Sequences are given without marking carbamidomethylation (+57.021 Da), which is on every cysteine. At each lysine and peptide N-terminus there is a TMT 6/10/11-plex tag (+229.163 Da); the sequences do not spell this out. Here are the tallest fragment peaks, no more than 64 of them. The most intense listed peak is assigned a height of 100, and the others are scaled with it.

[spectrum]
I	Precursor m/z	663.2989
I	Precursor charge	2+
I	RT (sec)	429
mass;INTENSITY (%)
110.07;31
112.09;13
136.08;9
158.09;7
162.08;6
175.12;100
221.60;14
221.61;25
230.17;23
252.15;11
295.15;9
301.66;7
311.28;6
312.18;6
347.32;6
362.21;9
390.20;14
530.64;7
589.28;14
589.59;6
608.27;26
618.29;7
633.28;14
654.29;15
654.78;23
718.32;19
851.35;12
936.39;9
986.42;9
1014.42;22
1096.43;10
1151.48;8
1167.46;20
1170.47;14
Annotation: 175.12 -> y1, 312.18 -> y2, 589.28 -> y4, 718.32 -> y5, 936.39 -> y6, 390.20 -> b1, 608.27 -> b2, 851.35 -> b4, 1014.42 -> b5, 1151.48 -> b6, 158.09 -> y1-NH3, 362.21 -> a1, 986.42 -> a5, 654.29 -> p-H2O²⁺, 654.78 -> p-NH3²⁺, 110.07 -> immonium H, 112.09 -> immonium R-NH3, 136.08 -> immonium Y, 230.17 -> tag ion
Interpretation: CW[Dioxidation]ENYHR [very likely]
Formula: C54[13C]4H81N16[15N]O17S
Calculated monoisotopic mass: 1324.5822 Da
Precursor error: +0.8 ppm
Share of listed intensity explained: 69%
Bond coverage: 6 of 6
Neutral mass: 1324.583 Da
Residues whose order the peaks leave open: none

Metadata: The sample derives from Oceanidesulfovibrio marinus. Conditions of this sample: run type: fraction series; strain: CS1; material: cells. Protease: trypsin. For these measurements the instrument was Q Exactive Plus and fragmentation was done by HCD.